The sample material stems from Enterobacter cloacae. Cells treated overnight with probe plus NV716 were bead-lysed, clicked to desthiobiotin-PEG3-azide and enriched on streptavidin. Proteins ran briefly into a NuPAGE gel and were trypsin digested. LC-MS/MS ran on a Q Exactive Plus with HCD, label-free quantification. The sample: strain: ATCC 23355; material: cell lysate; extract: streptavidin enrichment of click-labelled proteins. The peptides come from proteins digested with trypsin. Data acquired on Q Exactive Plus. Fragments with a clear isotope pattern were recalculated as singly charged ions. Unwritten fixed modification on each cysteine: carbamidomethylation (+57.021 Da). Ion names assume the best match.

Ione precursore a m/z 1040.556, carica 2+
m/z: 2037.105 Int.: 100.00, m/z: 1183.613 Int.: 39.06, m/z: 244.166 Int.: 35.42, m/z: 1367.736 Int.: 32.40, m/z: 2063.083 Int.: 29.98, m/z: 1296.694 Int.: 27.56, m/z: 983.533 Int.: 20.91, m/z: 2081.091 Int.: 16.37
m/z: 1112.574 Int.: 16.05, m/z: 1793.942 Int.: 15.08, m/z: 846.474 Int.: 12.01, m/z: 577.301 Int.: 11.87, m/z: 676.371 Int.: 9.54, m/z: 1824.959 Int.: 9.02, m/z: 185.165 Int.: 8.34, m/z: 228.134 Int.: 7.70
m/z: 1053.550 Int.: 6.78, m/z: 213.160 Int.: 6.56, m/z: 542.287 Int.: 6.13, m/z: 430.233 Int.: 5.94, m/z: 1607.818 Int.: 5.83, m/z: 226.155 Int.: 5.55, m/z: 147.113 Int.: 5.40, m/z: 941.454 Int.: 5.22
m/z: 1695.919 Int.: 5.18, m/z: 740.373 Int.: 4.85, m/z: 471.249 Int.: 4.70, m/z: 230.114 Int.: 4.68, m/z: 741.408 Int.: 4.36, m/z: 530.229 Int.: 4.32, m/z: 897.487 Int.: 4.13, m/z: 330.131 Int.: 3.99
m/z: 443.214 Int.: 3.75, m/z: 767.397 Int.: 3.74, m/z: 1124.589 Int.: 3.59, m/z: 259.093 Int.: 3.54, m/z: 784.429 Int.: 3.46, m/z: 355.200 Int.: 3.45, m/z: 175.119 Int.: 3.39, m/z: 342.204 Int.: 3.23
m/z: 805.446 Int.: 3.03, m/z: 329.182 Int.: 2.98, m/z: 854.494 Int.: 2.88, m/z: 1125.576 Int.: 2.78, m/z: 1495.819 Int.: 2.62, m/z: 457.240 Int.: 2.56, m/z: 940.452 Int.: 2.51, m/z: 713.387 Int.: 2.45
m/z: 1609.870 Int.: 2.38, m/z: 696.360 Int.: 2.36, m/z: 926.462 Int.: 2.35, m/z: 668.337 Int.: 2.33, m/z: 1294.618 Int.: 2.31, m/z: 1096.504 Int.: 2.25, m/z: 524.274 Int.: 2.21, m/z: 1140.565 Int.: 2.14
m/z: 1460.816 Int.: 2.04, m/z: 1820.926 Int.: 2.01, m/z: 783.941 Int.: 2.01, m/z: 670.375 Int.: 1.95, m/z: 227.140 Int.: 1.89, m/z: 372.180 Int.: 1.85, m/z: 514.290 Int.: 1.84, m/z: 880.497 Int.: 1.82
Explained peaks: 147.113 is y1; 244.166 is y2; 430.233 is y4; 577.301 is y5; 676.371 is y6; 846.474 is y8; 983.533 is y9; 1112.574 is y10; 1183.613 is y11; 1296.694 is y12; 1367.736 is y13; 1609.870 is y15; 805.446 is y15^2; 213.160 is b2; 342.204 is b3; 471.249 is b4; 542.287 is b5; 713.387 is b6; 784.429 is b7; 226.155 is y2-H2O; 227.140 is y2-NH3; 355.200 is y3-H2O; 524.274 is b5-H2O; 696.360 is b6-NH3; 767.397 is b7-NH3; 185.165 is a2; 514.290 is a5; 259.093 is internal EE; 330.131 is internal EEA; 372.180 is internal IEE; 443.214 is internal IEEA
Proposed sequence: VIEEAK(+43.01)ALAEHGIVFGEPK
Conf.: 0.90
Theoretical neutral mass: 2079.1001 Da | Matched intensity: 52% | Backbone bonds with an ion: 15 of 18 | Measured neutral mass: 2079.097 Da